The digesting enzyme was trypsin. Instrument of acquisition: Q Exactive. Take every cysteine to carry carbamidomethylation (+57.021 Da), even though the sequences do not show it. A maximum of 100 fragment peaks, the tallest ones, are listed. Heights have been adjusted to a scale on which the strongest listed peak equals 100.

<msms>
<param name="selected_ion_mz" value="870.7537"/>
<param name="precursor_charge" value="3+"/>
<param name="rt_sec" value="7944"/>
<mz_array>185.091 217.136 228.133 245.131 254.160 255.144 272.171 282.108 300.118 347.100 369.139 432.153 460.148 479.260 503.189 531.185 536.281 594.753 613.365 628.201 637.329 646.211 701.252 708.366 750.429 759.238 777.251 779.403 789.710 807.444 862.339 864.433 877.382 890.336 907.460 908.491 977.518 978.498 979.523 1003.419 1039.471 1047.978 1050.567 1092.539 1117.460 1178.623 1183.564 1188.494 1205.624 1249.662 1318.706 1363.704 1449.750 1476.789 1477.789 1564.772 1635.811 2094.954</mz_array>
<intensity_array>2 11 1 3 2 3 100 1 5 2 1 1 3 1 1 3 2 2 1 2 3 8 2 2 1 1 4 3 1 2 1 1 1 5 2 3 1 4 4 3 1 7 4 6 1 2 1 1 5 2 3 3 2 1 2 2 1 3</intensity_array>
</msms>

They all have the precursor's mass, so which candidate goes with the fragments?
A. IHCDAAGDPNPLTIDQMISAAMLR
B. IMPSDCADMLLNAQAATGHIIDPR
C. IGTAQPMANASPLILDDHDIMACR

B; IMPSDCADMLLNAQAATGHIIDPR. How many b and y ions match? 0 for A, 14 for B and 0 for C.

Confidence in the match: 99%
Identified fragments: y2 (272.171), y5 (613.365), y6 (750.429), y7 (807.444), y8 (908.491), y9 (979.523), y10 (1050.567), y11 (1178.623), y12 (1249.662), y13 (1363.704), y14 (1476.789), y22(2+) (1183.564), b2 (245.131), b8 (890.336), y2-H2O (254.160), y2-NH3 (255.144), a2 (217.136), a8 (862.339), int(PS) (185.091), int(LN) (228.133), int(PSD-H2O) (282.108), int(PSD) (300.118), int(DCA) (347.100), int(PSDC) (460.148), int(HIID) (479.260), int(PSDCA) (531.185), int(PSDCAD) (646.211), y14 iso1 (1477.789)